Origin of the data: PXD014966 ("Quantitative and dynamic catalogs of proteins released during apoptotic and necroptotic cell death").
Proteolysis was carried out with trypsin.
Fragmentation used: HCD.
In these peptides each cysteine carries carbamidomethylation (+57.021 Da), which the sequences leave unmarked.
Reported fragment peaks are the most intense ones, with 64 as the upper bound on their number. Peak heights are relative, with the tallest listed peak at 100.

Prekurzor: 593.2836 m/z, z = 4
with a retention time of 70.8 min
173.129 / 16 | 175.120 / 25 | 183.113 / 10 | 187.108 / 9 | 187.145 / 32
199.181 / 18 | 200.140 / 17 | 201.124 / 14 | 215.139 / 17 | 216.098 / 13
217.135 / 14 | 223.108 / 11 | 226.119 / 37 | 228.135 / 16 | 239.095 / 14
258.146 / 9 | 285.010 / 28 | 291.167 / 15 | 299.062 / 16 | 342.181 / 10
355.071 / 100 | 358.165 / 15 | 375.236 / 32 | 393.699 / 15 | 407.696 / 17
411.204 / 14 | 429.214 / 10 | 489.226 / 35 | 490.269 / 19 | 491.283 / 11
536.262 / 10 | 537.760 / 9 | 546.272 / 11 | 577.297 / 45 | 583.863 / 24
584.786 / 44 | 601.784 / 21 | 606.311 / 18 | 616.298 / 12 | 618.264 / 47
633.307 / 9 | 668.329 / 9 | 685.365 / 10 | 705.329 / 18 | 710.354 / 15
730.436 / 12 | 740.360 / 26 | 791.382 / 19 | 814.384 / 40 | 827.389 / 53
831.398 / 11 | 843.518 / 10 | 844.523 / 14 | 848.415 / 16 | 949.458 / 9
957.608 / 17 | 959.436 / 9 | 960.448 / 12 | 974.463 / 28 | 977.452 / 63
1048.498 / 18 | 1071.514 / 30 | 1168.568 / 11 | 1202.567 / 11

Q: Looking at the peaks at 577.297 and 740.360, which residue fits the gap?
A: The difference is 163.063, which corresponds to tyrosine (Y), residue mass 163.063.

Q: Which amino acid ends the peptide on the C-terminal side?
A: R, arginine.

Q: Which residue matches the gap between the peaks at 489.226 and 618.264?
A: The gap amounts to 129.038; the matching residue is glutamate (E) at residue mass 129.043.

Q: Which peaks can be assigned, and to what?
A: 173.129 = int. LS-CO; 175.120 = y1; 183.113 = int. LS-H2O; 187.108 = a2; 201.124 = int. LS; 226.119 = int. PQ; 342.181 = int. PPF; 358.165 = b6(2+); 375.236 = y3; 407.696 = b7(2+); 429.214 = int. PPFS; 489.226 = b4; 490.269 = y4; 536.262 = y9(2+); 537.760 = b9(2+); 577.297 = y5; 584.786 = y10(2+); 601.784 = b10(2+); 618.264 = b5; 740.360 = y6; 814.384 = b7; 827.389 = y7; 949.458 = a8; 959.436 = b8-H2O; 974.463 = y8; 977.452 = b8; 1071.514 = y9; 1168.568 = y10; 1202.567 = b10

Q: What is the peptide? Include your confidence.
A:
1) DVHHEPVYPQPPFSYSDLSR 0.99

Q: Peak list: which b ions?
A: b4, b5, b6, b7, b8, b9 and b10.

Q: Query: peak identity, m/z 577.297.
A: That's y5 at m/z 577.297, in other words the last 5 residues (SDLSR), charge 1+.